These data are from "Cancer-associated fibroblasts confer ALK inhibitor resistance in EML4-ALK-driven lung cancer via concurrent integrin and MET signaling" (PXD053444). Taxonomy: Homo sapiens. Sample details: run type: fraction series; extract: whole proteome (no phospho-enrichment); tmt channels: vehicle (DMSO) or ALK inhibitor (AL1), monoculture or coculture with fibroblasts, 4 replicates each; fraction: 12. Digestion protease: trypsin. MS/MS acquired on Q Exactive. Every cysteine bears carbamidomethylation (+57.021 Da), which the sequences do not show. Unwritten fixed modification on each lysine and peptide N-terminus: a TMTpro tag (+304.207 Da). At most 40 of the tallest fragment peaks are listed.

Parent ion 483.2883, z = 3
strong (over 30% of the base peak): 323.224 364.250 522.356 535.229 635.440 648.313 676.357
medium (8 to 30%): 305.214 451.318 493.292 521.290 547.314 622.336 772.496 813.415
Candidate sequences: {"NQEHIAK": "confident, 99%"}
Modified residues: only the fixed ones
Formula: C51[13C]14H108N14[15N]4O18
Error: -0.6 ppm
Share of listed intensity explained: 54%
Taxon: Homo sapiens
Measured neutral mass: 1446.843 Da
Order not shown by the fragments: N1-Q2
Ions assigned: 305.214 intact tag; 451.318 y1; 522.356 y2; 547.314 b2; 635.440 y3; 676.357 b3; 772.496 y4; 813.415 b4